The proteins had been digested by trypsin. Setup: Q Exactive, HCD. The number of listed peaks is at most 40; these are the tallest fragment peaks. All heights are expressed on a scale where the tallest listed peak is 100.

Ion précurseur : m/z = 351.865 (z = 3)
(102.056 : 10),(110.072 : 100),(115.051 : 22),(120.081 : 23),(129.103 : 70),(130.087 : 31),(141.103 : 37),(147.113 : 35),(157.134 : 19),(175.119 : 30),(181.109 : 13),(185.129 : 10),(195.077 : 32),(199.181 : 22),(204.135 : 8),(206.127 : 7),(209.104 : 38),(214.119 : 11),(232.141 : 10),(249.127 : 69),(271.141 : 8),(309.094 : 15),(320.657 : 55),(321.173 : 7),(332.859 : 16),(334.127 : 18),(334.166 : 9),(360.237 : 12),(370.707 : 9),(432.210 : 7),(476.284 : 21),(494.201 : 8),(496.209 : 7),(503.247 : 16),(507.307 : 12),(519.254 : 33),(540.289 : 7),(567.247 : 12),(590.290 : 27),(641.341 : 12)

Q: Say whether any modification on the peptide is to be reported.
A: Yep: a diglycine remnant of ubiquitin on K2.

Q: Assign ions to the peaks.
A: 102.056 (imm E) | 110.072 (imm H) | 175.119 (y1) | 206.127 (y3++) | 321.173 (y5++) | 370.707 (y6++) | 540.289 (y4) | 641.341 (y5)

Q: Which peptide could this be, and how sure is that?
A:
#1 AK[GG]VTEHVR, probability 0.99

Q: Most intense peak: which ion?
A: m/z 110.072 = imm H; the immonium ion of histidine.

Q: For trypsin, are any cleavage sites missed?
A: The peptide contains none.

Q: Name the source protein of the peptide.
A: Isoform 2 of TLE family member 5 (TLE5, Q08117-2), residues 34 to 41.

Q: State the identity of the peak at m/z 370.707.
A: m/z 370.707 = y6++; the last 6 residues (VTEHVR), charge 2+.